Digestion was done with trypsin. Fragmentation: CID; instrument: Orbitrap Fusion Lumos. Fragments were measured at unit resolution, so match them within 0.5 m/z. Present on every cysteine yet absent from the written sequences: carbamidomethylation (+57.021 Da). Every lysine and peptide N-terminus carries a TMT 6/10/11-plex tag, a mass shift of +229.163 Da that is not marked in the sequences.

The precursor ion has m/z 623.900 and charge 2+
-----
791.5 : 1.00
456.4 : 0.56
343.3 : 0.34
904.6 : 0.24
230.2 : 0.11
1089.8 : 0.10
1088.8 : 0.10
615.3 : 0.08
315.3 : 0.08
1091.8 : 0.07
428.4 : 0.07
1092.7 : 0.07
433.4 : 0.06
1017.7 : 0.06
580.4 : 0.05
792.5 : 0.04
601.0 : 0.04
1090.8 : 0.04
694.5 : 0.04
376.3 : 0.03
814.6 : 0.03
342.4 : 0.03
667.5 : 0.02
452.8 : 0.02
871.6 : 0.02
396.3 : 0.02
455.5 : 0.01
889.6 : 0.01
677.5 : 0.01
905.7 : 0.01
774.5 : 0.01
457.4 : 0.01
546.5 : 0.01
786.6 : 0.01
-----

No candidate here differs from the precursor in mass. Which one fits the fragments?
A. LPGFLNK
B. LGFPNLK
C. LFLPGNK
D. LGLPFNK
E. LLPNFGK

LLPNFGK, listed as E.

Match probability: 0.99
Assigned peaks: 315.3 = a1 | 343.3 = b1 | 376.3 = y1 | 428.4 = a2 | 433.4 = y2 | 452.8 = y6^2+ | 456.4 = b2 | 457.4 = b2 13C | 580.4 = y3 | 615.3 = p-H2O^2+ | 667.5 = b4 | 694.5 = y4 | 791.5 = y5 | 792.5 = y5 13C | 814.6 = b5 | 871.6 = b6 | 904.6 = y6 | 905.7 = y6 13C